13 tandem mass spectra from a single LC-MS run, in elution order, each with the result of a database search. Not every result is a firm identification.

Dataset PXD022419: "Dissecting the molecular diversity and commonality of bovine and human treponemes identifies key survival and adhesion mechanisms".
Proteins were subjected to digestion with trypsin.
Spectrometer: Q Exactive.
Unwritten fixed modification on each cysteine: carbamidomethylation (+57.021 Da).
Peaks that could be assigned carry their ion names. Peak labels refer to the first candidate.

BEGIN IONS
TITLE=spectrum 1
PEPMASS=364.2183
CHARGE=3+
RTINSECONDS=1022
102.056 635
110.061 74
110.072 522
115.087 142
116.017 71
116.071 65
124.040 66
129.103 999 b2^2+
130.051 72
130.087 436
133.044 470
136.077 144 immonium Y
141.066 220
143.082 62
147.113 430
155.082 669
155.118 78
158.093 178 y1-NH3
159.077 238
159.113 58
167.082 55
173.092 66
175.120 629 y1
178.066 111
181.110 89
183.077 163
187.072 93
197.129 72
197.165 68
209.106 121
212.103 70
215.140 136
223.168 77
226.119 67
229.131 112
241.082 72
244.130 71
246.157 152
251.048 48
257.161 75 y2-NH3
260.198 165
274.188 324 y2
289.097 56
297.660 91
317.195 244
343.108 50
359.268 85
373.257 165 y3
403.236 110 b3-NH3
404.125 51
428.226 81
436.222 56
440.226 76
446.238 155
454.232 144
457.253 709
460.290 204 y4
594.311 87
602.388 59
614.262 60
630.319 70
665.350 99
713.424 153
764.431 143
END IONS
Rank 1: KKYPNSVVR
Probability: 99%
Other contenders: none in contention
PTMs: none
Theoretical neutral mass: 1089.6295 Da
Intensity explained: 25%

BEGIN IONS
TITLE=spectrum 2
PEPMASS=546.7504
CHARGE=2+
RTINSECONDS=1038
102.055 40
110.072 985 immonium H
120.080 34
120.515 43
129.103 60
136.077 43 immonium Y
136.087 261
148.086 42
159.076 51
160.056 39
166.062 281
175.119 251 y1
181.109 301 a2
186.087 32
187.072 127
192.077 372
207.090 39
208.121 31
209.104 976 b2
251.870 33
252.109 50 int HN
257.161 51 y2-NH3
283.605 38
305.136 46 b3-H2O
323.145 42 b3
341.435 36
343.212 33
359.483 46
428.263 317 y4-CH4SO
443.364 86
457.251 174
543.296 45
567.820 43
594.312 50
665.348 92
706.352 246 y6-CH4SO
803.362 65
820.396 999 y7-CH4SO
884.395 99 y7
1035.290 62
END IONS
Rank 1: AHNYDM(ox)AVR
Probability: 90%
Other contenders: none in contention
PTMs: oxidation on M6
Theoretical neutral mass: 1091.4818 Da
Intensity explained: 66%

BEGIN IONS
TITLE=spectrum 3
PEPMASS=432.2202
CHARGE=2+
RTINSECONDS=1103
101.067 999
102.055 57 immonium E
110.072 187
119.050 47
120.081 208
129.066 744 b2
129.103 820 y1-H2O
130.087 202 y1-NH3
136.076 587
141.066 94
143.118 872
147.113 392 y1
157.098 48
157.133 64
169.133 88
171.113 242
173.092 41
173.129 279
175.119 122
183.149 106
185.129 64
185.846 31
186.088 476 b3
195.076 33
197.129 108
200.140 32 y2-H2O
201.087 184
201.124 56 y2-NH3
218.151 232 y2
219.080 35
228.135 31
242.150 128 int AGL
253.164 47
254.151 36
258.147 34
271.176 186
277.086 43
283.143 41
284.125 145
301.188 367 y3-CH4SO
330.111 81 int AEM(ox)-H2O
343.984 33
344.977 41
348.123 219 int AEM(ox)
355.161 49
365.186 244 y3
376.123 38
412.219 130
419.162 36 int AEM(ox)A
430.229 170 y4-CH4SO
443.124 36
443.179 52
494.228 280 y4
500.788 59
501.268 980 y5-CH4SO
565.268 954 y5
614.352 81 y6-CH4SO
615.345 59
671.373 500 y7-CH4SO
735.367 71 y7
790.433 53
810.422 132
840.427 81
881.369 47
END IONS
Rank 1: GAGLAEM(ox)AK
Probability: 99%
Other contenders: none in contention
PTMs: oxidation on M7
Theoretical neutral mass: 862.4219 Da
Intensity explained: 55%

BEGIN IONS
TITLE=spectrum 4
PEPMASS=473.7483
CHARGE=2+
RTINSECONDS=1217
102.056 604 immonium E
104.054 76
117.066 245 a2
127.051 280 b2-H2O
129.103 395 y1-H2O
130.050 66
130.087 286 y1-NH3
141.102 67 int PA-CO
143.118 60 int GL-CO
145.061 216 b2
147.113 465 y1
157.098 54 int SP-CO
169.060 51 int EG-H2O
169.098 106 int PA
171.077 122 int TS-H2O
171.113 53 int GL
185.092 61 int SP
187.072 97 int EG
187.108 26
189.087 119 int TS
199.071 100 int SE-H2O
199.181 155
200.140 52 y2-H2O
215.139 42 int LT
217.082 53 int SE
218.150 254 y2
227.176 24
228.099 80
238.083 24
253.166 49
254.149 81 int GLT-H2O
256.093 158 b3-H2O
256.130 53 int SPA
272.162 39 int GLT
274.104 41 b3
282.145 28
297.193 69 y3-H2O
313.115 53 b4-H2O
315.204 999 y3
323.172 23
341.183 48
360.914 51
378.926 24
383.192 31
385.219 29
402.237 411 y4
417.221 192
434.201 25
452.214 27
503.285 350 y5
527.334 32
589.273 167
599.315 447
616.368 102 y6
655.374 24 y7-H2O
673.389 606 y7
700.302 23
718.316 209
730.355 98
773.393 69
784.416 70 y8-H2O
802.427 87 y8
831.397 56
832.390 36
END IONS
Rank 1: GSEGLTSPAK
Probability: 99%
Other contenders: none in contention
PTMs: none
Theoretical neutral mass: 945.4767 Da
Intensity explained: 77%

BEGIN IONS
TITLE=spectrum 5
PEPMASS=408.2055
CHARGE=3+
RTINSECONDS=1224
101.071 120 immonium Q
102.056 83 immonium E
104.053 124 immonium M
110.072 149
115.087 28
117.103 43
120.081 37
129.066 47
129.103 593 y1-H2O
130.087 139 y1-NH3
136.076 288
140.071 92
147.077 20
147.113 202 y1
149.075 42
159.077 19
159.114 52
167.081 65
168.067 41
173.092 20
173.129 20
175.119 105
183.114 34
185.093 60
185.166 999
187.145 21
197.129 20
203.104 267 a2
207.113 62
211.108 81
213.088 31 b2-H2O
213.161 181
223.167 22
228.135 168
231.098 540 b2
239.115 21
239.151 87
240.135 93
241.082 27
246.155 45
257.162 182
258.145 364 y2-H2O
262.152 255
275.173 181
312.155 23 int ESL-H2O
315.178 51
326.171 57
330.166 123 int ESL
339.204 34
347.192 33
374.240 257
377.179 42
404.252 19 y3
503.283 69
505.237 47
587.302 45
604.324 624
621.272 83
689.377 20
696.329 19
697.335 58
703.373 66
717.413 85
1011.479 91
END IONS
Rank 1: TEMQESLKEK
Probability: 90%
Other contenders: none in contention
PTMs: none
Theoretical neutral mass: 1221.5911 Da
Intensity explained: 33%

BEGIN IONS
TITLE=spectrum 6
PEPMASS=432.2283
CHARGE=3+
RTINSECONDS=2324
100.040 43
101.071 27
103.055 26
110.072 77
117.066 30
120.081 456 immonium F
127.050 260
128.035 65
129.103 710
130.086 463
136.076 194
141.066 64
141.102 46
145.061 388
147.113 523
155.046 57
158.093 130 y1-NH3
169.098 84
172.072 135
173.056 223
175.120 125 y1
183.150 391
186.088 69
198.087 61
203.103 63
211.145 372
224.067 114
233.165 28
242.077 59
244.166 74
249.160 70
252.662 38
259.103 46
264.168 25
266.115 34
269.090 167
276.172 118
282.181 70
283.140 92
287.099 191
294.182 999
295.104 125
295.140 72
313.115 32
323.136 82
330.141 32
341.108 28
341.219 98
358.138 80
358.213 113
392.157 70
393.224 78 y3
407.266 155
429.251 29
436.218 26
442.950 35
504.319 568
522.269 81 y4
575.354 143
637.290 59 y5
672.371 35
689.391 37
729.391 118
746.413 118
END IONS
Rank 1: ISKTDLDEAFR
Probability: 90%
Other contenders: none in contention
PTMs: none
Theoretical neutral mass: 1293.6565 Da
Intensity explained: 10%

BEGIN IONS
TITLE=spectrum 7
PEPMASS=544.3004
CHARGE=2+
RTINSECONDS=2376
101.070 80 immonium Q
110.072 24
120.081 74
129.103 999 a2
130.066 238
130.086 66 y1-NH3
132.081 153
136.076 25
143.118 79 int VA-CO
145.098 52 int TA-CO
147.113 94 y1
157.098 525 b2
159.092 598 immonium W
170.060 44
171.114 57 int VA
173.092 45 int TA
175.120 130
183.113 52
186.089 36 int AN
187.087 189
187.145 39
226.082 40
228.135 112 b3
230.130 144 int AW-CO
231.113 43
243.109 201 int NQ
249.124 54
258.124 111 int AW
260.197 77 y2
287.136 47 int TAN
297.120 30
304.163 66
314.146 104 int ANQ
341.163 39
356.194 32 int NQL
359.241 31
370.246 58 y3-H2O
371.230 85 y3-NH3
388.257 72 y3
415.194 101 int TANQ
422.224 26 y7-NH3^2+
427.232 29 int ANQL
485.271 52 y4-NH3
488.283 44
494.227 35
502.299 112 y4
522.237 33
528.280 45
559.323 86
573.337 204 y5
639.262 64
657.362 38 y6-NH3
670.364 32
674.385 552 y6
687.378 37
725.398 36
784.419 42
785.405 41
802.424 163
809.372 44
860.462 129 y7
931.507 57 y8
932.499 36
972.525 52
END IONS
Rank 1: GVAWTANQLK
Probability: 99%
Other contenders: none in contention
PTMs: none
Theoretical neutral mass: 1086.5822 Da
Intensity explained: 71%

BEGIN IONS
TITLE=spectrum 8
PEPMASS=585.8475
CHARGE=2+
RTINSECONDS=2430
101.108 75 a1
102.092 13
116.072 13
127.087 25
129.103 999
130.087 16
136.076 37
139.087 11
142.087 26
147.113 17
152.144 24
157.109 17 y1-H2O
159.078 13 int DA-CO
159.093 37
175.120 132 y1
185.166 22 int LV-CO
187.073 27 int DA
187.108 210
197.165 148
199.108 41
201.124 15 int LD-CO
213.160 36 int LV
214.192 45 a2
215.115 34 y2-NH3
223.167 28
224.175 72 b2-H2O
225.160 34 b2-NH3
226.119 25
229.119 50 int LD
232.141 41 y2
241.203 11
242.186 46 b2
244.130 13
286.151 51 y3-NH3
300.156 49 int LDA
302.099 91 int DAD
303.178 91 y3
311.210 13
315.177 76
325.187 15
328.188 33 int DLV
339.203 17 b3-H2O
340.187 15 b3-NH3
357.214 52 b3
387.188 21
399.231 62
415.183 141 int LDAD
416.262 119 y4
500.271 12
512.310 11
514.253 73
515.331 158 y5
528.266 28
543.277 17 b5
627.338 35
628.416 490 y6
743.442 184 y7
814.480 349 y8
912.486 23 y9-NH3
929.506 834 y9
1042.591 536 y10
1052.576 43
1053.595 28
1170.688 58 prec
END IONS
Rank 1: KLDADLVIAGR
Probability: 99%
Other contenders: none in contention
PTMs: none
Theoretical neutral mass: 1169.6768 Da
Intensity explained: 65%

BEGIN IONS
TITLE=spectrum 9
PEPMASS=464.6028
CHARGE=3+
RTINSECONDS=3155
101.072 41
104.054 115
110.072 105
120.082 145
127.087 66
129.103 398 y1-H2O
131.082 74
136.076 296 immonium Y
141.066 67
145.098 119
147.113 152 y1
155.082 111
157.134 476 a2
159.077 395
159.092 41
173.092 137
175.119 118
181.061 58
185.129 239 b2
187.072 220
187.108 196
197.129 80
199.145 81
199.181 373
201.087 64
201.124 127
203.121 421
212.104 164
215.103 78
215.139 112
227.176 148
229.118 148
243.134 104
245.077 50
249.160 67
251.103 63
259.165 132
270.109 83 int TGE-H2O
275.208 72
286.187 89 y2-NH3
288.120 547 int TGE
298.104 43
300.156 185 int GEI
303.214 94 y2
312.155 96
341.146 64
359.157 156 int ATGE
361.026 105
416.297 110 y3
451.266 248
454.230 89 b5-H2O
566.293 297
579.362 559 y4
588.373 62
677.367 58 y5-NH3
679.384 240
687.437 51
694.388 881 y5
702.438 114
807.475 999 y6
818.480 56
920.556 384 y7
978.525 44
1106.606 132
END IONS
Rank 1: IATGEIIDYLRK
Probability: 99%
Other contenders: none in contention
PTMs: none
Theoretical neutral mass: 1390.7820 Da
Intensity explained: 50%

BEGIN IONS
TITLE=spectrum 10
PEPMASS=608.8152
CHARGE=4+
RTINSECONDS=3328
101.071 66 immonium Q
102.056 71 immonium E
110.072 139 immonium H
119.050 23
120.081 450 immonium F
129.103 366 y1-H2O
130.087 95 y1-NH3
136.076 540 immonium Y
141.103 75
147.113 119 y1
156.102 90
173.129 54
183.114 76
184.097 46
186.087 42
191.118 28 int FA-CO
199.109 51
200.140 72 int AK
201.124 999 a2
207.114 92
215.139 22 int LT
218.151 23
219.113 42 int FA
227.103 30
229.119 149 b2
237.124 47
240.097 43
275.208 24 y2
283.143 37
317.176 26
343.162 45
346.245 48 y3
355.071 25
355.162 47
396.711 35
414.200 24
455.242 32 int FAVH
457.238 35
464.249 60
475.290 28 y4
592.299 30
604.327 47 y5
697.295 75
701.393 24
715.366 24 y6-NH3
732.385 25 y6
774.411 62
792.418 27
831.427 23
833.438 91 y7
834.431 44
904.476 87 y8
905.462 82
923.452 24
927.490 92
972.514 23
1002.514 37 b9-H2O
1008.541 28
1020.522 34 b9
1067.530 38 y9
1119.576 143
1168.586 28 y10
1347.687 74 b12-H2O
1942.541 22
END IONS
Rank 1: DLFAVHHLSMLTYATQEEAKK
Probability: 99%
Other contenders: none in contention
PTMs: none
Theoretical neutral mass: 2431.2206 Da
Intensity explained: 69%
Likely interfering peptide: DINAYFATPEQVQQAK, 3+, precursor 608.31. Ions: y2 218.151, b3 343.162, b4 414.200, y6 701.393, y8 927.490

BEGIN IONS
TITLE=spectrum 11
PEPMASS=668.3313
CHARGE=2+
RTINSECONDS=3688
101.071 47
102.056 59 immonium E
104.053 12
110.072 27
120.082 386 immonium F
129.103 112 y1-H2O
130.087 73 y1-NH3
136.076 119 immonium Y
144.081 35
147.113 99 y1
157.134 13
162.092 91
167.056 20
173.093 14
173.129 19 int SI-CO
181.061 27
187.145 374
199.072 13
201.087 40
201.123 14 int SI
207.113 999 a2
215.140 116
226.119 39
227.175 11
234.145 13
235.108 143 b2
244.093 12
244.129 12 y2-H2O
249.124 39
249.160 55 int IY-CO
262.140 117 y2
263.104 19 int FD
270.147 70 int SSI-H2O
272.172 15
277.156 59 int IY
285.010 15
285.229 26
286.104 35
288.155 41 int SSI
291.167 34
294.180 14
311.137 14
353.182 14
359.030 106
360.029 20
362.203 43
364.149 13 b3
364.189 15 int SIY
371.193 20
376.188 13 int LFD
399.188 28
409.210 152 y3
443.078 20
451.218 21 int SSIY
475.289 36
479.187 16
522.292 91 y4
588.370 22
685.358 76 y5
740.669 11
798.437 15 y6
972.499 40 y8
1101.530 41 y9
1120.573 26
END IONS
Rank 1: SFESSIYLFDK
Probability: 99%
Other contenders: none in contention
PTMs: none
Theoretical neutral mass: 1334.6394 Da
Intensity explained: 66%
Likely interfering peptide: TLAEEAMLLAGSK, 2+, precursor 667.36. Ions: b2 215.140, y2 234.145, y3 291.167, y4 362.203, y5 475.289, y6 588.370

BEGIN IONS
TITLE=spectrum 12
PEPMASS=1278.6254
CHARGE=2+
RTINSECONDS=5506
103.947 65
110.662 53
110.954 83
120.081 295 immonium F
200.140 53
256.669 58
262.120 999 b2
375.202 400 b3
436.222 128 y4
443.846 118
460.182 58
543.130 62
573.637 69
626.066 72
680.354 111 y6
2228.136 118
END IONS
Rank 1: FNIISELSNEVNNTSDVLMSAMK
Probability: 60%
Other contenders: none in contention

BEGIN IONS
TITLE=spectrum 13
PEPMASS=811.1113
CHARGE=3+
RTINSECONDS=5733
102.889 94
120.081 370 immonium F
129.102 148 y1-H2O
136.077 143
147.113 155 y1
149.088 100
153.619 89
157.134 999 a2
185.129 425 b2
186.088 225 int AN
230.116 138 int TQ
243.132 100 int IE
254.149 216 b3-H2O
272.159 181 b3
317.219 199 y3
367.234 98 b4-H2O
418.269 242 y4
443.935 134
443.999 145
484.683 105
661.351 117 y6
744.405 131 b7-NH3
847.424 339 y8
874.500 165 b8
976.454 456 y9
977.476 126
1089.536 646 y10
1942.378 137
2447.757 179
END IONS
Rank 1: AISLFTQIIANAVIEADNETGLK
Probability: 90%
Other contenders: none in contention
PTMs: none
Theoretical neutral mass: 2430.3006 Da
Intensity explained: 81%